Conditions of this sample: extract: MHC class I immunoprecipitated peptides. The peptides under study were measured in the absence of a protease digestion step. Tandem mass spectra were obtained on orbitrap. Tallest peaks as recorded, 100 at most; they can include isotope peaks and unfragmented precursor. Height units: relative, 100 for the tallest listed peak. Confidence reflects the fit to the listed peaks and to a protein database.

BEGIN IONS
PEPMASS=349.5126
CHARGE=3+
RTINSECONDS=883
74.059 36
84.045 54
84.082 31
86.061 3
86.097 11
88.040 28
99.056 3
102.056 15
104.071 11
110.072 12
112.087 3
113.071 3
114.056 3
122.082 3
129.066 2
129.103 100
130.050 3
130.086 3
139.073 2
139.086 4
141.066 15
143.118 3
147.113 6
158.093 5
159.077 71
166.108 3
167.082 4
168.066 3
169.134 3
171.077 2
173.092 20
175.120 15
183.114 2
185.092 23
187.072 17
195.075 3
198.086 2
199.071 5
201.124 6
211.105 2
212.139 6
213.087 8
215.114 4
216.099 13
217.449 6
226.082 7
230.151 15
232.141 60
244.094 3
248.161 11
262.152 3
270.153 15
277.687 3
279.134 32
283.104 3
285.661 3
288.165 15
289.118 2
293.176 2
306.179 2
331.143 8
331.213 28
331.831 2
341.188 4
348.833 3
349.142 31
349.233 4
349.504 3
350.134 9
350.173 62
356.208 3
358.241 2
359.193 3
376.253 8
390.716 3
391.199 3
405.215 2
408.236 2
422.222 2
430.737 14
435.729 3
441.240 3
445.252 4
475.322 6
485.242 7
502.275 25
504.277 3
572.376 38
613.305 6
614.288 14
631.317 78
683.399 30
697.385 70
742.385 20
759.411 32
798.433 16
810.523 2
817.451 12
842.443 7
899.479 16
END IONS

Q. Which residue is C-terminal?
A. Residue: arginine (R).

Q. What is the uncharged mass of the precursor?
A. Evaluating 3 × (m/z − 1.00728) gives 1045.516 Da.

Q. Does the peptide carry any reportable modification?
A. None.

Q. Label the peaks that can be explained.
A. [(175.120, "y(1)"), (232.141, "y(2)"), (331.213, "y(3)"), (166.108, "y(3)++"), (445.252, "y(4)"), (502.275, "y(5)"), (631.317, "y(6)"), (759.411, "y(7)"), (430.737, "y(8)++"), (187.072, "b(2)"), (158.093, "y(1)-NH3"), (215.114, "y(2)-NH3"), (485.242, "y(5)-NH3"), (613.305, "y(6)-H2O"), (614.288, "y(6)-NH3"), (742.385, "y(7)-NH3"), (842.443, "y(8)-H2O"), (422.222, "y(8)-NH3++"), (88.040, "a(1)"), (159.077, "a(2)"), (359.193, "internal TKE"), (74.059, "immonium T"), (84.045, "immonium E-H2O"), (84.082, "immonium K-NH3"), (102.056, "immonium E"), (112.087, "immonium R-NH3")]

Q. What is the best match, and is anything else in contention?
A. DATKEGNVGR
Estimated probability: 0.99

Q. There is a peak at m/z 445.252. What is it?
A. The identity of the m/z 445.252 peak is y(4): the last 4 residues (NVGR), charge 1+.

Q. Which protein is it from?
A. Histone-lysine N-methyltransferase SETDB2 (SETDB2, Q96T68), residues 639 to 648.

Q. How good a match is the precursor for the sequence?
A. The theoretical m/z is 349.5124, which gives an error of +0.7 ppm.

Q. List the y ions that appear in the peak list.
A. y1, y2, y3, y4, y5, y6, y7 and y8.